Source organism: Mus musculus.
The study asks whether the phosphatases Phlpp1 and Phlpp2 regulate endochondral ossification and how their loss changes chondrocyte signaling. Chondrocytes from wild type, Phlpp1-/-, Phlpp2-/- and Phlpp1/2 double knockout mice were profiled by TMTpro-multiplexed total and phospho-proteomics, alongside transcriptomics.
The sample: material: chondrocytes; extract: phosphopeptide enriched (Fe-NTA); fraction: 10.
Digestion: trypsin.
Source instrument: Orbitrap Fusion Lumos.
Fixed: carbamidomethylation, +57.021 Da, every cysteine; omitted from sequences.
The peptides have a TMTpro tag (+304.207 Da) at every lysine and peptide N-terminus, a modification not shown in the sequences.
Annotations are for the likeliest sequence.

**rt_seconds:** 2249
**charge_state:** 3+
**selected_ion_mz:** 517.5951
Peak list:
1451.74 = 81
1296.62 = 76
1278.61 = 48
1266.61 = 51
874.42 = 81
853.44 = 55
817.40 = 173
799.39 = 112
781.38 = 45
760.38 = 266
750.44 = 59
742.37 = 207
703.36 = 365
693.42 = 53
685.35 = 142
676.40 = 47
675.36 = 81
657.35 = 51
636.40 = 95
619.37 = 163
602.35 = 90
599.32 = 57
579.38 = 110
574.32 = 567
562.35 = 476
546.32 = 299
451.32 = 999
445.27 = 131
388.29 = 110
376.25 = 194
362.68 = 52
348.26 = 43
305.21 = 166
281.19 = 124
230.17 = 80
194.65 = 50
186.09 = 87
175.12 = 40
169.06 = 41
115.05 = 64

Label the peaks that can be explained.
- 451.32: y1
- 579.38: y2
- 636.40: y3
- 693.42: y4
- 750.44: y5
- 376.25: b1
- 562.35: y2-NH3
- 619.37: y3-NH3
- 676.40: y4-NH3
- 445.27: b2-H3PO4
- 574.32: b3-H3PO4
- 703.36: b4-H3PO4
- 760.38: b5-H3PO4
- 817.40: b6-H3PO4
- 874.42: b7-H3PO4
- 348.26: a1
- 115.05: int. GG
- 186.09: int. GQ
- 305.21: cleaved tag

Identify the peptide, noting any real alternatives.
AS(ph)EEGGGQK
Estimated probability: 0.99

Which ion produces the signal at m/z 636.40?
The peak at m/z 636.40 comes from y3, that is, the last 3 residues (GQK), charge 1+.

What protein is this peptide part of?
Golgi membrane protein 1 (Golm1, Q91XA2), residues 318 to 326.